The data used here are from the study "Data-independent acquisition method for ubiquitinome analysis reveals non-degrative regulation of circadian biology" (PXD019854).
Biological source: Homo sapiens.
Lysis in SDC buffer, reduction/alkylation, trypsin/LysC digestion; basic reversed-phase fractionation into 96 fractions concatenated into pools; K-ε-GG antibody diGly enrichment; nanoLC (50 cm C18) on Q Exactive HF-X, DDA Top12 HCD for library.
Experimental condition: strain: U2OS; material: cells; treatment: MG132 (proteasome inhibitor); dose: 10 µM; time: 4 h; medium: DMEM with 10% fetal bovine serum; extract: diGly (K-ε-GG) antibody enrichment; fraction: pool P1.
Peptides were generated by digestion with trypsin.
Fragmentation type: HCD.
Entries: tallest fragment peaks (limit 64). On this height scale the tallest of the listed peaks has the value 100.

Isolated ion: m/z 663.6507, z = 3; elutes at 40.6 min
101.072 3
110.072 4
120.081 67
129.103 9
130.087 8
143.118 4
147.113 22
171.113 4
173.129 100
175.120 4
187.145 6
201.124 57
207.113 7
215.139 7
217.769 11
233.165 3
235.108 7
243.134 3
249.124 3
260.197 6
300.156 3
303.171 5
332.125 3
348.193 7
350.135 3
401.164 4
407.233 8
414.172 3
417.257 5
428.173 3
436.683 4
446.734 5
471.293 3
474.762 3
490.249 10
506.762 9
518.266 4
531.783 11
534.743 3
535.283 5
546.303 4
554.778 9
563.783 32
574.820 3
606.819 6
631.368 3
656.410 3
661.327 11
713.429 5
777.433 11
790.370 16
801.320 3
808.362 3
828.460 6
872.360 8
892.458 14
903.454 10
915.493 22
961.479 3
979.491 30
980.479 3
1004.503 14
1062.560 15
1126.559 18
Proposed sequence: TM(+15.99)HDSVNALTLEDEK(+114.04)R 90%
Mods: oxidation on M2 and a diglycine remnant of ubiquitin on K15; Error: +1.7 ppm; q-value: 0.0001; Protein match: VPS35 endosomal protein-sorting factor-like (VPS35L, Q7Z3J2)
Peak identities: 110.072 is immonium H | 175.120 is y1 | 401.164 is b7++ | 417.257 is y2 | 428.173 is b8-NH3++ | 436.683 is b8++ | 534.743 is b10-H2O++ | 546.303 is y3 | 661.327 is y4 | 790.370 is y5 | 801.320 is b7 | 808.362 is b8-CH4SO | 872.360 is b8 | 903.454 is y6 | 1004.503 is y7